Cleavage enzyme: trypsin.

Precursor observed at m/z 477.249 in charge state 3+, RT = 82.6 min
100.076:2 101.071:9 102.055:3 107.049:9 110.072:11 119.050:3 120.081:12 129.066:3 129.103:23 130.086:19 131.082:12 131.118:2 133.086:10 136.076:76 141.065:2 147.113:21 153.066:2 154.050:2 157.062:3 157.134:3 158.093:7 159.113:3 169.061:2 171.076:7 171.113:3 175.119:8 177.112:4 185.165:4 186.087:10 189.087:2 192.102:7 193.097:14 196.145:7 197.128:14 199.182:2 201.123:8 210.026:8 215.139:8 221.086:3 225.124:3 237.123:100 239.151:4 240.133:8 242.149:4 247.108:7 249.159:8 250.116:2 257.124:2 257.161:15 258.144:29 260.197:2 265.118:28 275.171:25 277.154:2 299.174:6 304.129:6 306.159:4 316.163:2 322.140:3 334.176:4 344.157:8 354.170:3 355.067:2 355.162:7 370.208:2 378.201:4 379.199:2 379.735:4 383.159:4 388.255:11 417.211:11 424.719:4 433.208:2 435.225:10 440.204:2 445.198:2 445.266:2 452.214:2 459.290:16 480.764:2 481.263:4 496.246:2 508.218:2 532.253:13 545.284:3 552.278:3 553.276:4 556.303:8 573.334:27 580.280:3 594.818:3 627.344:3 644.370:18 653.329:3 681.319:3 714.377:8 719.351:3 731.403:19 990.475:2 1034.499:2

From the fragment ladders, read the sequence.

Precursor at m/z 477.249 and 3+, hence neutral mass 1428.725 Da.

Reading the y ions from the C-terminus, with water plus a proton (19.018) as the start:
y1 147.113: +128.095 = K
y2 275.171: +128.058 = Q
y3 388.255: +113.084 = L/I
y4 459.290: +71.035 = A
y5 573.334: +114.044 = N
y6 644.370: +71.036 = A
y7 731.403: +87.033 = S
Spacing between the final y ion and MH+: 698.33 = a stretch that the mass alone does not identify

b-ion ladder, read starting at the N-terminus, from a single proton (1.007):
b2 265.118: +264.111 = a gap that may be T + Y (this step gives no order)
b3 378.201: +113.083 = L/I
b4 435.225: +57.024 = G

From b 435.225, y 731.403 and the neutral mass: 264.11 = a gap that may be T + Y (this step gives no order)

The steps fix <gap 264.111>LG<gap 264.11>SANALQK, where a mass stands for residues that they leave open. L is written for L/I.

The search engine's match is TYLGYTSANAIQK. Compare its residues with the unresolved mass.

TY accounts for the 264.111 gap (calc. 264.111).
YT accounts for the 264.11 gap (calc. 264.111).
The whole peptide comes to 1428.725 Da, against 1428.725 measured.

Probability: 0.99
Fragment ions: 101.071 [Imm-Q], 129.103 [y1-H2O+], 130.086 [y1-NH3+], 136.076 [Imm-Y], 147.113 [y1+], 158.093 [int(AN-CO)], 171.076 [int(TS-H2O)], 171.113 [int(LG)], 186.087 [int(AN)], 189.087 [int(TS)], 237.123 [a2+], 242.149 [int(IQ)], 247.108 [b2-H2O+], 249.159 [int(YL-CO)], 257.124 [int(ANA)], 257.161 [y2-H2O+], 258.144 [y2-NH3+], 265.118 [b2+], 275.171 [y2+], 277.154 [int(YL)], 299.174 [int(NAI)], 304.129 [int(GYT-H2O)], 322.140 [int(GYT)], 334.176 [int(YLG)], 344.157 [int(SANA)], 370.208 [int(ANAI)], 378.201 [b3+], 388.255 [y3+], 417.211 [b4-H2O+], 435.225 [b4+], 459.290 [y4+], 556.303 [y5-NH3+], 573.334 [y5+], 580.280 [b5-H2O+], 627.344 [y6-NH3+], 644.370 [y6+], 681.319 [b6-H2O+], 714.377 [y7-NH3+], 731.403 [y7+]